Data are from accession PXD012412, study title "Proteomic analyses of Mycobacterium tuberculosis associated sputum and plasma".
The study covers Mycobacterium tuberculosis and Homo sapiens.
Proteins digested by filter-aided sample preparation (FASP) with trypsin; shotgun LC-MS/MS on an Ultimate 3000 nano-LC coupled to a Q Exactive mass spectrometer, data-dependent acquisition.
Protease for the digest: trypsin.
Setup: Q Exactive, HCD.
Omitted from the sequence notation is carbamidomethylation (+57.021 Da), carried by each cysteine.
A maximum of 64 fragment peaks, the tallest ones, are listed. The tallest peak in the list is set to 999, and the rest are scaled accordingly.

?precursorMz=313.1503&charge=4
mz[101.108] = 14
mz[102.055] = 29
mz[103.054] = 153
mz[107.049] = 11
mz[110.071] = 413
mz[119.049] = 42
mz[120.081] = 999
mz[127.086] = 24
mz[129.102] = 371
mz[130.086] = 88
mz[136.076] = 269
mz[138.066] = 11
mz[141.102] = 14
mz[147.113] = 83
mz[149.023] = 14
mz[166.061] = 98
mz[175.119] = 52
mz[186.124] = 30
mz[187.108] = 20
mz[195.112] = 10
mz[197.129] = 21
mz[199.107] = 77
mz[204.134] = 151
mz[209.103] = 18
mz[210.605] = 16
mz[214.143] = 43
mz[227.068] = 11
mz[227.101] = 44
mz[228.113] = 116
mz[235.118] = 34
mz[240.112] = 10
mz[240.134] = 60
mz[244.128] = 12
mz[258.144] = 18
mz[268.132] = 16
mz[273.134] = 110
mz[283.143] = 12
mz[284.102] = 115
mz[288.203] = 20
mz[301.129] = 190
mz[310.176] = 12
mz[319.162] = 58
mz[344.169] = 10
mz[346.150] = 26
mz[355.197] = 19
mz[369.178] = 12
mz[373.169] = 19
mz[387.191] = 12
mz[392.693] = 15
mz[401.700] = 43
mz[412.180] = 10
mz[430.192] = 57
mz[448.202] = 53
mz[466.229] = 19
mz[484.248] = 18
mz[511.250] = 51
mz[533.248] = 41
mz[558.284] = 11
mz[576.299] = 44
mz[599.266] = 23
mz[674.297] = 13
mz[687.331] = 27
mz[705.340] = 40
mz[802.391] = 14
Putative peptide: FYHPEKEDGK
Certainty: confident, 99%
PTMs: none
Molecular formula: C57H80N14O18
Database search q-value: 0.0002
Protein: Complement C3 (C3, P01024)
Peaks accounted for:
mz[101.108] = 14 [K immonium]
mz[102.055] = 29 [E immonium]
mz[103.054] = 153 [?]
mz[107.049] = 11 [?]
mz[110.071] = 413 [H immonium]
mz[119.049] = 42 [?]
mz[120.081] = 999 [F immonium]
mz[127.086] = 24 [?]
mz[129.102] = 371 [y1-H2O]
mz[130.086] = 88 [y1-NH3]
mz[136.076] = 269 [Y immonium]
mz[138.066] = 11 [?]
mz[141.102] = 14 [?]
mz[147.113] = 83 [y1]
mz[149.023] = 14 [?]
mz[166.061] = 98 [?]
mz[175.119] = 52 [?]
mz[186.124] = 30 [y2-H2O]
mz[187.108] = 20 [y2-NH3]
mz[195.112] = 10 [?]
mz[197.129] = 21 [?]
mz[199.107] = 77 [internal PE-CO]
mz[204.134] = 151 [y2]
mz[209.103] = 18 [?]
mz[210.605] = 16 [?]
mz[214.143] = 43 [?]
mz[227.068] = 11 [?]
mz[227.101] = 44 [internal PE]
mz[228.113] = 116 [?]
mz[235.118] = 34 [internal HP]
mz[240.112] = 10 [?]
mz[240.134] = 60 [internal EK-H2O]
mz[244.128] = 12 [?]
mz[258.144] = 18 [internal EK]
mz[268.132] = 16 [b6³⁺]
mz[273.134] = 110 [b4²⁺]
mz[283.143] = 12 [a2]
mz[284.102] = 115 [?]
mz[288.203] = 20 [?]
mz[301.129] = 190 [internal YH]
mz[310.176] = 12 [?]
mz[319.162] = 58 [y3]
mz[344.169] = 10 [y6-H2O²⁺]
mz[346.150] = 26 [?]
mz[355.197] = 19 [internal PEK]
mz[369.178] = 12 [internal EKE-H2O]
mz[373.169] = 19 [?]
mz[387.191] = 12 [internal EKE]
mz[392.693] = 15 [b6-H2O²⁺]
mz[401.700] = 43 [b6²⁺]
mz[412.180] = 10 [?]
mz[430.192] = 57 [b3-H2O]
mz[448.202] = 53 [b3]
mz[466.229] = 19 [?]
mz[484.248] = 18 [?]
mz[511.250] = 51 [?]
mz[533.248] = 41 [?]
mz[558.284] = 11 [y5-H2O]
mz[576.299] = 44 [y5]
mz[599.266] = 23 [internal PEKED]
mz[674.297] = 13 [b5]
mz[687.331] = 27 [y6-H2O]
mz[705.340] = 40 [y6]
mz[802.391] = 14 [b6]